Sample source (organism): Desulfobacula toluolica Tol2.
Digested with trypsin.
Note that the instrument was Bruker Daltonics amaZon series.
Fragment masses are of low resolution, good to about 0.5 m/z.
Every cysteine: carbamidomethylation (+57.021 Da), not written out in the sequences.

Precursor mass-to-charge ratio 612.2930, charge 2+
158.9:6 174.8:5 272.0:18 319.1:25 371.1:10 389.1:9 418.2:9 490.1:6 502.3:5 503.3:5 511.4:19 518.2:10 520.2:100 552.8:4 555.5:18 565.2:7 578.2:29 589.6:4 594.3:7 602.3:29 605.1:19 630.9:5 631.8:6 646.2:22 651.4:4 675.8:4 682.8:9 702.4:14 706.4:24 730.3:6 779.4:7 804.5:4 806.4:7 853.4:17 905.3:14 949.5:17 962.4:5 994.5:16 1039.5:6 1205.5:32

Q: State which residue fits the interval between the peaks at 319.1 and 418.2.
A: Between the peaks lies a gap of 99.1, matching valine (V), for which the residue mass is 99.1.

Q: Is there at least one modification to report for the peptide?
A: No, none.

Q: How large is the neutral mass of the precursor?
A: 1222.571 Da, where the mass equals 2 times (m/z − 1.00728).

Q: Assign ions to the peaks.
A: 319.1 is y3 +GSR; 418.2 is y4 +V; 578.2 is y5 +C; 706.4 is y6 +Q; 853.4 is y7 +F; 1039.5 is y8 +W; 520.2 is y8++; 371.1 is b3 +IAW; 518.2 is b4 +F; 646.2 is b5 +Q; 806.4 is b6 +C; 905.3 is b7 +V; 962.4 is b8 +G; 511.4 is y8-H2O++; 490.1 is a4

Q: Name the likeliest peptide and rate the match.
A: {"IAWFQCVGSR": "99%"}

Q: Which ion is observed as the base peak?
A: Identity of m/z 520.2: y8++ - the last 8 residues (WFQCVGSR), charge 2+.